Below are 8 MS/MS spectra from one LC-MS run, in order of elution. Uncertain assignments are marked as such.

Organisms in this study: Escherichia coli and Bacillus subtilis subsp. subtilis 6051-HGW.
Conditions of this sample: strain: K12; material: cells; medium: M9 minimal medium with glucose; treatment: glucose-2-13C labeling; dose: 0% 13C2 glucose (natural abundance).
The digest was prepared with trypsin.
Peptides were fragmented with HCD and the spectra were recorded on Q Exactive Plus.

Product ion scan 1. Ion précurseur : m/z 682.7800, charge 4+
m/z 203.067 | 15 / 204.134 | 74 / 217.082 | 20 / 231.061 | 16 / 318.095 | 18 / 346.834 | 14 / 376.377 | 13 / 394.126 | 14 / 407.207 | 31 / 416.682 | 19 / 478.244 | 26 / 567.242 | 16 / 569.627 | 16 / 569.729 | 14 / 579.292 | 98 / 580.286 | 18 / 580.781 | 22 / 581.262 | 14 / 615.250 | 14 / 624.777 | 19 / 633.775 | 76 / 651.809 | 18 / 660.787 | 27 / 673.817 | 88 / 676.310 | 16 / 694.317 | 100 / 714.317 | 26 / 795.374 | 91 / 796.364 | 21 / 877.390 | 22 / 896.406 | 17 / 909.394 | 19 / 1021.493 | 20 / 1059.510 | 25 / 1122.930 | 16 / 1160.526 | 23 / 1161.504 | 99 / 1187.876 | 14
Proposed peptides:
#1 VDTHNFYGTDSDYDDSTTDTATMR 0.90
Error: +1.1 ppm; Residues whose order the peaks leave open: V1-N5, G8-S16, T22-R24
Marked peaks:
m/z 203.067 | 15 "?" / 204.134 | 74 "?" / 217.082 | 20 "?" / 231.061 | 16 "?" / 318.095 | 18 "int. DSD" / 346.834 | 14 "?" / 376.377 | 13 "?" / 394.126 | 14 "int. DYD" / 407.207 | 31 "y3" / 416.682 | 19 "?" / 478.244 | 26 "y4" / 567.242 | 16 "b5" / 569.627 | 16 "?" / 569.729 | 14 "?" / 579.292 | 98 "y5" / 580.286 | 18 "?" / 580.781 | 22 "?" / 581.262 | 14 "?" / 615.250 | 14 "?" / 624.777 | 19 "?" / 633.775 | 76 "?" / 651.809 | 18 "?" / 660.787 | 27 "?" / 673.817 | 88 "?" / 676.310 | 16 "y6-H2O" / 694.317 | 100 "y6" / 714.317 | 26 "b6" / 795.374 | 91 "y7" / 796.364 | 21 "?" / 877.390 | 22 "b7" / 896.406 | 17 "y8" / 909.394 | 19 "?" / 1021.493 | 20 "?" / 1059.510 | 25 "?" / 1122.930 | 16 "?" / 1160.526 | 23 "?" / 1161.504 | 99 "?" / 1187.876 | 14 "?"

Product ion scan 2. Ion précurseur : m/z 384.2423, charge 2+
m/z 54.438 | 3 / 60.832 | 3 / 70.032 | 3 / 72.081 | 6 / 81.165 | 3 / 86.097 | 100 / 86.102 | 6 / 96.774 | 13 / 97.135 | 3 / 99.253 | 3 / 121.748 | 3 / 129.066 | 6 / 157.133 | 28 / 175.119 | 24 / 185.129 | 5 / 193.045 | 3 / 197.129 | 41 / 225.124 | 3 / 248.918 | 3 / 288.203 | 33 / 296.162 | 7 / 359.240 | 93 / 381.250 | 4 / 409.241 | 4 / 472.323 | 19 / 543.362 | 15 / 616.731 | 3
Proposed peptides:
#1 (pyro)-QIALALR 0.99
Error: -0.1 ppm; Residues whose order the peaks leave open: Q1-I2
Marked peaks:
m/z 54.438 | 3 "?" / 60.832 | 3 "?" / 70.032 | 3 "?" / 72.081 | 6 "?" / 81.165 | 3 "?" / 86.097 | 100 "immonium L/I" / 86.102 | 6 "?" / 96.774 | 13 "?" / 97.135 | 3 "?" / 99.253 | 3 "?" / 121.748 | 3 "?" / 129.066 | 6 "?" / 157.133 | 28 "int. IA-CO" / 175.119 | 24 "y1" / 185.129 | 5 "int. IA" / 193.045 | 3 "?" / 197.129 | 41 "a2" / 225.124 | 3 "b2" / 248.918 | 3 "?" / 288.203 | 33 "y2" / 296.162 | 7 "b3" / 359.240 | 93 "y3" / 381.250 | 4 "a4" / 409.241 | 4 "b4" / 472.323 | 19 "y4" / 543.362 | 15 "y5" / 616.731 | 3 "?"

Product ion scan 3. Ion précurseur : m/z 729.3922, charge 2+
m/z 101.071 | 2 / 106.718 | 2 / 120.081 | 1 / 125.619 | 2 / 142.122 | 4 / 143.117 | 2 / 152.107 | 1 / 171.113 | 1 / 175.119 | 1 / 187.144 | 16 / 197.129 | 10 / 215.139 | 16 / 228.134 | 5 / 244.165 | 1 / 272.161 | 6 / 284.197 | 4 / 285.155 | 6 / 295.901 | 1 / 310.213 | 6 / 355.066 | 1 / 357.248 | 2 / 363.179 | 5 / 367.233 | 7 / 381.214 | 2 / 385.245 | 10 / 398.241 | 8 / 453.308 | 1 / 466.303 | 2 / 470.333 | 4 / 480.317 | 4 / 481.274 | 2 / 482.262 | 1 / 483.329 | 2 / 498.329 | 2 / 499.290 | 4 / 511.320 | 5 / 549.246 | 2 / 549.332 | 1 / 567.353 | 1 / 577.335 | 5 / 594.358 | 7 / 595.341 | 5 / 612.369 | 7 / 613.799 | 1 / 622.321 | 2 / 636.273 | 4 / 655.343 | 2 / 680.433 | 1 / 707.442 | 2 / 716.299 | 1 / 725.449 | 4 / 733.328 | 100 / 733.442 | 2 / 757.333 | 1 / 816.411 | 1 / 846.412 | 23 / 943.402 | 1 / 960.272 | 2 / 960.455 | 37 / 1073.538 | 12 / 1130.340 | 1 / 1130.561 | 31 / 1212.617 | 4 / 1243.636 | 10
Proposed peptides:
#1 ITIGLNLPSGEMGR 0.99
Error: -0.7 ppm; Residues whose order the peaks leave open: I1-T2, G10-E11, M12-G13
Marked peaks:
m/z 101.071 | 2 "?" / 106.718 | 2 "?" / 120.081 | 1 "?" / 125.619 | 2 "?" / 142.122 | 4 "?" / 143.117 | 2 "int. IG-CO" / 152.107 | 1 "?" / 171.113 | 1 "int. IG" / 175.119 | 1 "y1" / 187.144 | 16 "a2" / 197.129 | 10 "b2-H2O" / 215.139 | 16 "b2" / 228.134 | 5 "int. LN" / 244.165 | 1 "?" / 272.161 | 6 "int. TIG" / 284.197 | 4 "int. IGL" / 285.155 | 6 "int. GLN" / 295.901 | 1 "?" / 310.213 | 6 "b3-H2O" / 355.066 | 1 "?" / 357.248 | 2 "a4" / 363.179 | 5 "y3" / 367.233 | 7 "b4-H2O" / 381.214 | 2 "?" / 385.245 | 10 "b4" / 398.241 | 8 "int. IGLN" / 453.308 | 1 "?" / 466.303 | 2 "?" / 470.333 | 4 "a5" / 480.317 | 4 "b5-H2O" / 481.274 | 2 "?" / 482.262 | 1 "?" / 483.329 | 2 "?" / 498.329 | 2 "b5" / 499.290 | 4 "?" / 511.320 | 5 "?" / 549.246 | 2 "y5" / 549.332 | 1 "?" / 567.353 | 1 "?" / 577.335 | 5 "?" / 594.358 | 7 "b6-H2O" / 595.341 | 5 "b6-NH3" / 612.369 | 7 "b6" / 613.799 | 1 "?" / 622.321 | 2 "y12(2+)" / 636.273 | 4 "y6" / 655.343 | 2 "?" / 680.433 | 1 "?" / 707.442 | 2 "b7-H2O" / 716.299 | 1 "y7-NH3" / 725.449 | 4 "b7" / 733.328 | 100 "y7" / 733.442 | 2 "?" / 757.333 | 1 "?" / 816.411 | 1 "?" / 846.412 | 23 "y8" / 943.402 | 1 "?" / 960.272 | 2 "?" / 960.455 | 37 "y9" / 1073.538 | 12 "y10" / 1130.340 | 1 "?" / 1130.561 | 31 "y11" / 1212.617 | 4 "?" / 1243.636 | 10 "y12"

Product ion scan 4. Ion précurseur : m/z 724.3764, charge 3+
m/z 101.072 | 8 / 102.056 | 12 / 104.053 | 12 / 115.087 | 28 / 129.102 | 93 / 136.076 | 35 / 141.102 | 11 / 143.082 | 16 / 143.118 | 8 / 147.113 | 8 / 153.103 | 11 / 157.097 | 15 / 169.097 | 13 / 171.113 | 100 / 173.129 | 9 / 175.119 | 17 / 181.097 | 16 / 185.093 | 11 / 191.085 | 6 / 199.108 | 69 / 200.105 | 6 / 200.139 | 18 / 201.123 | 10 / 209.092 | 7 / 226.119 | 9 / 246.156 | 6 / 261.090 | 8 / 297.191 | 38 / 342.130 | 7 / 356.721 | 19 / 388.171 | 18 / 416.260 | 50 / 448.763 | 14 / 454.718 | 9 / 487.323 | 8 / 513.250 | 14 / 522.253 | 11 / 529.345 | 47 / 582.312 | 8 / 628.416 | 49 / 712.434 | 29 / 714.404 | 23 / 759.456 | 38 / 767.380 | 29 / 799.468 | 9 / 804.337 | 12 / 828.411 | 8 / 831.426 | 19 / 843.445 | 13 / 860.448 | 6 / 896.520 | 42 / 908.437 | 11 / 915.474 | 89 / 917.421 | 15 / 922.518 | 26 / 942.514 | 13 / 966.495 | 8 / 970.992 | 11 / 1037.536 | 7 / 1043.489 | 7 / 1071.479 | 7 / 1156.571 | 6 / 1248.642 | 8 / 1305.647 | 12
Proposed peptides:
#1 AAPTPAKPMGPNDYMVIGLAR isolated at M+1 0.90
Residues whose order the peaks leave open: P3-T4, P5-A6, P8-G10, P11-N12, G18-L19
Marked peaks:
m/z 101.072 | 8 "?" / 102.056 | 12 "?" / 104.053 | 12 "immonium M" / 115.087 | 28 "a2" / 129.102 | 93 "?" / 136.076 | 35 "immonium Y" / 141.102 | 11 "?" / 143.082 | 16 "b2" / 143.118 | 8 "?" / 147.113 | 8 "?" / 153.103 | 11 "?" / 157.097 | 15 "?" / 169.097 | 13 "?" / 171.113 | 100 "?" / 173.129 | 9 "?" / 175.119 | 17 "y1" / 181.097 | 16 "?" / 185.093 | 11 "?" / 191.085 | 6 "?" / 199.108 | 69 "?" / 200.105 | 6 "?" / 200.139 | 18 "?" / 201.123 | 10 "?" / 209.092 | 7 "?" / 226.119 | 9 "?" / 246.156 | 6 "y2" / 261.090 | 8 "?" / 297.191 | 38 "int. PAK" / 342.130 | 7 "?" / 356.721 | 19 "?" / 388.171 | 18 "?" / 416.260 | 50 "y4" / 448.763 | 14 "?" / 454.718 | 9 "?" / 487.323 | 8 "?" / 513.250 | 14 "?" / 522.253 | 11 "?" / 529.345 | 47 "y5" / 582.312 | 8 "?" / 628.416 | 49 "y6" / 712.434 | 29 "?" / 714.404 | 23 "?" / 759.456 | 38 "y7" / 767.380 | 29 "y14(2+)" / 799.468 | 9 "?" / 804.337 | 12 "?" / 828.411 | 8 "?" / 831.426 | 19 "y15(2+)" / 843.445 | 13 "?" / 860.448 | 6 "?" / 896.520 | 42 "?" / 908.437 | 11 "?" / 915.474 | 89 "y17(2+)" / 917.421 | 15 "?" / 922.518 | 26 "y8" / 942.514 | 13 "?" / 966.495 | 8 "?" / 970.992 | 11 "?" / 1037.536 | 7 "y9" / 1043.489 | 7 "?" / 1071.479 | 7 "?" / 1156.571 | 6 "?" / 1248.642 | 8 "y11" / 1305.647 | 12 "?"

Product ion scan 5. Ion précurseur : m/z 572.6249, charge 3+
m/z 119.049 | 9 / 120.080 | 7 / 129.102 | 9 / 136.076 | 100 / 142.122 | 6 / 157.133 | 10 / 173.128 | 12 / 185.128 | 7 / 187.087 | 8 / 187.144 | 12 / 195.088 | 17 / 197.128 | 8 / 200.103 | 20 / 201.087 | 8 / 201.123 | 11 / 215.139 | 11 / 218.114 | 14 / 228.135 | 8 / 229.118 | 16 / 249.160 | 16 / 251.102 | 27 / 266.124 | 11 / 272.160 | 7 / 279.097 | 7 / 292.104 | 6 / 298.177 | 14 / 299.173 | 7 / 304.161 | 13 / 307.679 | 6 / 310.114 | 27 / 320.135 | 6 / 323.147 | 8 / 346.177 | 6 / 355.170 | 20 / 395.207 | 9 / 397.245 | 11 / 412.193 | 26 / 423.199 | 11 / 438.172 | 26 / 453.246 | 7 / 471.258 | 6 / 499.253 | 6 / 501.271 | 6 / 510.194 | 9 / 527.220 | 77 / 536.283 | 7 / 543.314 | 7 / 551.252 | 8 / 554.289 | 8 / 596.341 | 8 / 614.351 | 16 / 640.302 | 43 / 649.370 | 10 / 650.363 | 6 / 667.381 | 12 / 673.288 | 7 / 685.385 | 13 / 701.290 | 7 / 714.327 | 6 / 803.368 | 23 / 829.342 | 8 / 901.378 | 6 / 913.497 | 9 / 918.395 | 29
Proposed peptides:
#1 TLQSLFTIEYM(ox)EPK 0.40
Marked peaks:
m/z 119.049 | 9 "?" / 120.080 | 7 "immonium F" / 129.102 | 9 "y1-H2O" / 136.076 | 100 "immonium Y" / 142.122 | 6 "?" / 157.133 | 10 "?" / 173.128 | 12 "?" / 185.128 | 7 "?" / 187.087 | 8 "?" / 187.144 | 12 "a2" / 195.088 | 17 "?" / 197.128 | 8 "b2-H2O" / 200.103 | 20 "?" / 201.087 | 8 "?" / 201.123 | 11 "?" / 215.139 | 11 "b2" / 218.114 | 14 "?" / 228.135 | 8 "?" / 229.118 | 16 "?" / 249.160 | 16 "?" / 251.102 | 27 "?" / 266.124 | 11 "?" / 272.160 | 7 "?" / 279.097 | 7 "?" / 292.104 | 6 "?" / 298.177 | 14 "?" / 299.173 | 7 "?" / 304.161 | 13 "?" / 307.679 | 6 "?" / 310.114 | 27 "?" / 320.135 | 6 "?" / 323.147 | 8 "?" / 346.177 | 6 "?" / 355.170 | 20 "?" / 395.207 | 9 "?" / 397.245 | 11 "?" / 412.193 | 26 "?" / 423.199 | 11 "?" / 438.172 | 26 "?" / 453.246 | 7 "?" / 471.258 | 6 "?" / 499.253 | 6 "?" / 501.271 | 6 "?" / 510.194 | 9 "?" / 527.220 | 77 "?" / 536.283 | 7 "?" / 543.314 | 7 "b5" / 551.252 | 8 "?" / 554.289 | 8 "?" / 596.341 | 8 "?" / 614.351 | 16 "?" / 640.302 | 43 "?" / 649.370 | 10 "?" / 650.363 | 6 "?" / 667.381 | 12 "?" / 673.288 | 7 "?" / 685.385 | 13 "?" / 701.290 | 7 "?" / 714.327 | 6 "?" / 803.368 | 23 "?" / 829.342 | 8 "?" / 901.378 | 6 "?" / 913.497 | 9 "?" / 918.395 | 29 "?"

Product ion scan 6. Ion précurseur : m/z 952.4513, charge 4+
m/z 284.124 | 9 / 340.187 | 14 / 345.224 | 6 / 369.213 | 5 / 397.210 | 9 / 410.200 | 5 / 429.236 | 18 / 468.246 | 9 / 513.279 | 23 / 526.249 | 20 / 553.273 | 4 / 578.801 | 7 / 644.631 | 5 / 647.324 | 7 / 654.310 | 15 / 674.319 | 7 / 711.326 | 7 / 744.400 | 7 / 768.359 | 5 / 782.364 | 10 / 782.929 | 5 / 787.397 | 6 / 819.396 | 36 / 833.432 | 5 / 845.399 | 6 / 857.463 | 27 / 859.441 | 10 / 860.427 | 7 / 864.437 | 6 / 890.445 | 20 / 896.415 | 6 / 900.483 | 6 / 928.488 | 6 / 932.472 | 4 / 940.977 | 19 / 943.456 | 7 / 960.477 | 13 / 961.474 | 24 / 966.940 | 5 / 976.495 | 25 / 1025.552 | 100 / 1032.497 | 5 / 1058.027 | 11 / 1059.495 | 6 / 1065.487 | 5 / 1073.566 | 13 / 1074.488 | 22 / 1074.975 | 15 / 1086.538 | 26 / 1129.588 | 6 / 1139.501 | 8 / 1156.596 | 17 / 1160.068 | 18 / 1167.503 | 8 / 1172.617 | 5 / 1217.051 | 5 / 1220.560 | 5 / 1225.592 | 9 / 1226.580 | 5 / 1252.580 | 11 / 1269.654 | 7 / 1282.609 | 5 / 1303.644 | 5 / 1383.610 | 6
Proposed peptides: no reliable match

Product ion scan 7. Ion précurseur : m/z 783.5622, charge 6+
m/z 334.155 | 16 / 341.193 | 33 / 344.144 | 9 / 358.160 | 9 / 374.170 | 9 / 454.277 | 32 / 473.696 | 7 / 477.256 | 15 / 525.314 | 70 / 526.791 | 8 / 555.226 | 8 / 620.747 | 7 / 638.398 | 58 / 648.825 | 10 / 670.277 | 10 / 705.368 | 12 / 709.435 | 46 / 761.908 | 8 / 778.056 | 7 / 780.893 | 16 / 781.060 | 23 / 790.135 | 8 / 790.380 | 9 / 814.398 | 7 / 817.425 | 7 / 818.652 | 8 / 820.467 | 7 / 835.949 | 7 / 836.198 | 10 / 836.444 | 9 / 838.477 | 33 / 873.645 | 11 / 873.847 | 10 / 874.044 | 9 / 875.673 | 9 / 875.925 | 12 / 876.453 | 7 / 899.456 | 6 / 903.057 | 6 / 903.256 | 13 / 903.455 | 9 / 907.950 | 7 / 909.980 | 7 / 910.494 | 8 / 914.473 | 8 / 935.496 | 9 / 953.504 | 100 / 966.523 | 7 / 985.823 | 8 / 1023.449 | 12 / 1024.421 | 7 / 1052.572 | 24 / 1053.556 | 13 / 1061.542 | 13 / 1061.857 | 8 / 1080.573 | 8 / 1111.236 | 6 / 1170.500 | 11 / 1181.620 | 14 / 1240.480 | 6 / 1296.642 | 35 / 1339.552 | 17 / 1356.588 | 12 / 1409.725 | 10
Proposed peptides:
#1 WFNTNYHYMVPEFVKGQQFKLTWTQLLDEVDEALALGHK 0.90
Error: +0.7 ppm; Residues whose order the peaks leave open: W1-F2, N3-V10, P11-Q25, G37-K39
Marked peaks:
m/z 334.155 | 16 "b2" / 341.193 | 33 "y3" / 344.144 | 9 "int. DEV" / 358.160 | 9 "int. LDE" / 374.170 | 9 "int. PEF" / 454.277 | 32 "y4" / 473.696 | 7 "b7-NH3(2+)" / 477.256 | 15 "y9(2+)" / 525.314 | 70 "y5" / 526.791 | 8 "y10(2+)" / 555.226 | 8 "b8-NH3(2+)" / 620.747 | 7 "b9-NH3(2+)" / 638.398 | 58 "y6" / 648.825 | 10 "y12(2+)" / 670.277 | 10 "b10-NH3(2+)" / 705.368 | 12 "y13(2+)" / 709.435 | 46 "y7" / 761.908 | 8 "y14(2+)" / 778.056 | 7 "?" / 780.893 | 16 "?" / 781.060 | 23 "?" / 790.135 | 8 "?" / 790.380 | 9 "?" / 814.398 | 7 "?" / 817.425 | 7 "y15-NH3(2+)" / 818.652 | 8 "?" / 820.467 | 7 "y8-H2O" / 835.949 | 7 "?" / 836.198 | 10 "?" / 836.444 | 9 "?" / 838.477 | 33 "y8" / 873.645 | 11 "?" / 873.847 | 10 "?" / 874.044 | 9 "?" / 875.673 | 9 "?" / 875.925 | 12 "?" / 876.453 | 7 "?" / 899.456 | 6 "?" / 903.057 | 6 "?" / 903.256 | 13 "?" / 903.455 | 9 "?" / 907.950 | 7 "?" / 909.980 | 7 "?" / 910.494 | 8 "?" / 914.473 | 8 "?" / 935.496 | 9 "y9-H2O" / 953.504 | 100 "y9" / 966.523 | 7 "?" / 985.823 | 8 "?" / 1023.449 | 12 "?" / 1024.421 | 7 "?" / 1052.572 | 24 "y10" / 1053.556 | 13 "?" / 1061.542 | 13 "?" / 1061.857 | 8 "?" / 1080.573 | 8 "?" / 1111.236 | 6 "?" / 1170.500 | 11 "?" / 1181.620 | 14 "y11" / 1240.480 | 6 "b9-NH3" / 1296.642 | 35 "y12" / 1339.552 | 17 "b10-NH3" / 1356.588 | 12 "b10" / 1409.725 | 10 "y13"

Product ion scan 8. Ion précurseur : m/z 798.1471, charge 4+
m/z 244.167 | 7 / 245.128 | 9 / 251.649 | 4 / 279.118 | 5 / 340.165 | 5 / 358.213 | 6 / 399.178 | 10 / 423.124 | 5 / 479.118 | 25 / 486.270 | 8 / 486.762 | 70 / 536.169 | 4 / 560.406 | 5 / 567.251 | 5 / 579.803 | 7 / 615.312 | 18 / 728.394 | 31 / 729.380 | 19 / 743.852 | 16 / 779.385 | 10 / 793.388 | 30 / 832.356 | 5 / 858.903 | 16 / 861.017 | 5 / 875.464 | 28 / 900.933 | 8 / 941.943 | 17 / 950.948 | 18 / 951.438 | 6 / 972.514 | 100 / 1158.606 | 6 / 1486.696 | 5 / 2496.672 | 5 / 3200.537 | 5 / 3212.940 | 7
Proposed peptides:
#1 DPNQTEFAQAVREVMTTLWPFLEQNPK 0.90
Error: -0.2 ppm; Residues whose order the peaks leave open: D1-F7, A8-E13, T16-L18, P26-K27
Marked peaks:
m/z 244.167 | 7 "y2" / 245.128 | 9 "int. PF" / 251.649 | 4 "?" / 279.118 | 5 "?" / 340.165 | 5 "int. PNQ" / 358.213 | 6 "y3" / 399.178 | 10 "?" / 423.124 | 5 "?" / 479.118 | 25 "?" / 486.270 | 8 "y4" / 486.762 | 70 "y8(2+)" / 536.169 | 4 "?" / 560.406 | 5 "?" / 567.251 | 5 "?" / 579.803 | 7 "y9(2+)" / 615.312 | 18 "y5" / 728.394 | 31 "y6" / 729.380 | 19 "?" / 743.852 | 16 "b13(2+)" / 779.385 | 10 "?" / 793.388 | 30 "b14(2+)" / 832.356 | 5 "b7" / 858.903 | 16 "b15(2+)" / 861.017 | 5 "?" / 875.464 | 28 "y7" / 900.933 | 8 "?" / 941.943 | 17 "?" / 950.948 | 18 "b17-H2O(2+)" / 951.438 | 6 "b17-NH3(2+)" / 972.514 | 100 "y8" / 1158.606 | 6 "y9" / 1486.696 | 5 "b13" / 2496.672 | 5 "?" / 3200.537 | 5 "?" / 3212.940 | 7 "?"